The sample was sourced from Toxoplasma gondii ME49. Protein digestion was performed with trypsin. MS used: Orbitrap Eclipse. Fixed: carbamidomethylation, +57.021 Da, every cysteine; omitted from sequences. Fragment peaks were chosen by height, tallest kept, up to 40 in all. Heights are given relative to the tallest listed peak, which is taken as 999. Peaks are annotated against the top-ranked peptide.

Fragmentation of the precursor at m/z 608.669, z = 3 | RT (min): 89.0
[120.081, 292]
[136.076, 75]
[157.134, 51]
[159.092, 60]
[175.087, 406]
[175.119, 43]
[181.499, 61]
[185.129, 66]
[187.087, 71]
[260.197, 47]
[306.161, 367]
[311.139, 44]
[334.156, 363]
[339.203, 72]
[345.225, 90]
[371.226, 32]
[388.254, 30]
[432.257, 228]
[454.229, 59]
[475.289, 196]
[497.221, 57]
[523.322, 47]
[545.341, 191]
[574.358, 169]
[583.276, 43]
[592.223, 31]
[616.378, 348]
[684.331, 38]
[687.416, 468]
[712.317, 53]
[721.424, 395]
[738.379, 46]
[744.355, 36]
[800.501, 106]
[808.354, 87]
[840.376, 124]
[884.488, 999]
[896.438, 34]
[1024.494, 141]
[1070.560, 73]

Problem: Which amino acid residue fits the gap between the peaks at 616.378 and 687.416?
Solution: Between the peaks lies a gap of 71.038, matching alanine (A), for which the residue mass is 71.037.

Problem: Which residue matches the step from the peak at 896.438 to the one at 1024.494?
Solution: gap=128.056; residue=glutamine (Q); residue mass=128.059

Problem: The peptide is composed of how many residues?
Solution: Residues: 17.

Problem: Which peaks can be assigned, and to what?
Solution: {"175.119": "y(1)", "345.225": "y(3)", "432.257": "y(4)", "545.341": "y(5)", "616.378": "y(6)", "687.416": "y(7)", "800.501": "y(8)", "185.129": "b(2)", "523.322": "b(5)", "896.438": "b(8)", "1024.494": "b(9)", "157.134": "a(2)", "339.203": "internal PLQ", "371.226": "internal LSGI", "454.229": "internal PLQD", "583.276": "internal PLQDE", "712.317": "internal PLQDEE"}

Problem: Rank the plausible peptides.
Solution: LAPLQDEEQIAALSGIR (very strong, 99%)

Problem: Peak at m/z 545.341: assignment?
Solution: The peak at m/z 545.341 is y(5): the last 5 residues (LSGIR), charge 1+.

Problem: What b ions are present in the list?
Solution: b2, b5, b8 and b9.